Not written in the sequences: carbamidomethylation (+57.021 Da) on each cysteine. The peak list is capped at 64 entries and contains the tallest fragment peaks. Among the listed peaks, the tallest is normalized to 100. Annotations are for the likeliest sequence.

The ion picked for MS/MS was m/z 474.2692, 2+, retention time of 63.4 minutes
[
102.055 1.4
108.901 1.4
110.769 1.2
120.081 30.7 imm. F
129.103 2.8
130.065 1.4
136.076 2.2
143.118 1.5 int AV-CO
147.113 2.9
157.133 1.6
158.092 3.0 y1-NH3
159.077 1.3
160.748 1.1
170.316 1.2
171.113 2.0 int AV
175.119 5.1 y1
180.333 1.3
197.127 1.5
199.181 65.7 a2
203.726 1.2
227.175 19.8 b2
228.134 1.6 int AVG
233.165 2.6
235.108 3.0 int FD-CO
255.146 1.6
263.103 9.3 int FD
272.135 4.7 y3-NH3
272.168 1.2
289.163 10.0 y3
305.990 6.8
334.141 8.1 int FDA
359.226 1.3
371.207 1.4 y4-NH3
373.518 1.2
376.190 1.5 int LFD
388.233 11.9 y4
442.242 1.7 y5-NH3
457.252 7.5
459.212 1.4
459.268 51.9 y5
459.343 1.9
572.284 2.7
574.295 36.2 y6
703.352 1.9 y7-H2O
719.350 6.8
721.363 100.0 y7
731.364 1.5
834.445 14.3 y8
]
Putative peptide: LLFDAVGGR 99%
Calculated monoisotopic mass: 946.5236 Da; Matched intensity: 87%; Bonds covered: 7 of 8; Precursor neutral mass: 946.524 Da; Residues whose order the peaks leave open: none

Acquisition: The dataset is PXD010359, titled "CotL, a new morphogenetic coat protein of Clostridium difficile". The sample was taken from Clostridioides difficile 630. Recorded for this sample: strain: 630; material: spores; extract: total spore proteins, urea 8 M. The proteins underwent trypsin digestion. These are HCD spectra acquired on Q Exactive HF.